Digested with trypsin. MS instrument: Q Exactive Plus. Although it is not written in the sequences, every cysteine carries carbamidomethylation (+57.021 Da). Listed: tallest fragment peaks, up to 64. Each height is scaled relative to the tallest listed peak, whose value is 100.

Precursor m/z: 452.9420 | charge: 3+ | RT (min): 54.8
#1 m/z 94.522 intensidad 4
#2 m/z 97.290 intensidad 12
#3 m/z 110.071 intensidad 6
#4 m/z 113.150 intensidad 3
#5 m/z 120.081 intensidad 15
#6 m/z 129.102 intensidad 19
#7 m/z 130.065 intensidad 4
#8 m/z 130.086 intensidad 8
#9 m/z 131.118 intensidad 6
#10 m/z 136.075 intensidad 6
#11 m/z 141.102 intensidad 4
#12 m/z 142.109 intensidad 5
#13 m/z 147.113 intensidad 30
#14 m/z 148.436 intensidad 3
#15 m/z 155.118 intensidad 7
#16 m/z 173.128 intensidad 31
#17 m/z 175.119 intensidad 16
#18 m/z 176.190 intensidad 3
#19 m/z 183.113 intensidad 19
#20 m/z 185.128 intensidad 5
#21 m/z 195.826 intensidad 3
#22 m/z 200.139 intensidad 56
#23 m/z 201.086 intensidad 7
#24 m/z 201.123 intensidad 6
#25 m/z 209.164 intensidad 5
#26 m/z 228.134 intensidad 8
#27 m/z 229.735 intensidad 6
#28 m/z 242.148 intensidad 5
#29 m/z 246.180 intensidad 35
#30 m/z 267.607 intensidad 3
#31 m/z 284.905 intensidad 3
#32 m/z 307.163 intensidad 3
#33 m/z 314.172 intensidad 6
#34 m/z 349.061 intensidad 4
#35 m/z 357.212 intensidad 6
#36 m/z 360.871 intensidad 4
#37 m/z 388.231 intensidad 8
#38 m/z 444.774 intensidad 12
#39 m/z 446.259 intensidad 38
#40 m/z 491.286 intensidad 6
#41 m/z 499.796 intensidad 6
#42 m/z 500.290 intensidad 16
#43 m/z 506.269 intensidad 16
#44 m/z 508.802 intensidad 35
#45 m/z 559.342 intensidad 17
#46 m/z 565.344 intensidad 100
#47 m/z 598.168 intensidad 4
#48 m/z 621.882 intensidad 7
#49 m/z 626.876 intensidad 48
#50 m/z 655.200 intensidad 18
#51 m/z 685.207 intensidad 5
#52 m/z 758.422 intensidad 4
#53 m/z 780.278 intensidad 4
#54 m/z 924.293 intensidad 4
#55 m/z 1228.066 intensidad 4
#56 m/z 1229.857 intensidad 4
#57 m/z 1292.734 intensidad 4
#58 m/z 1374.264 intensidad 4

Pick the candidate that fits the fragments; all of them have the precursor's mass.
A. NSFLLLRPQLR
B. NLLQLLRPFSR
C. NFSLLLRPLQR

B fits best.

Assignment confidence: 99%
Fragment ions: 565.344 y9++; 200.139 a2+; 508.802 y8++; 175.119 y1+; 500.290 y8-NH3++; 506.269 y4+; 120.081 imm. F; 444.774 y7++; 228.134 b2+; 388.231 y6++; 621.882 y10++; 499.796 y8-H2O++; 242.148 int. LQ; 758.422 y6-NH3+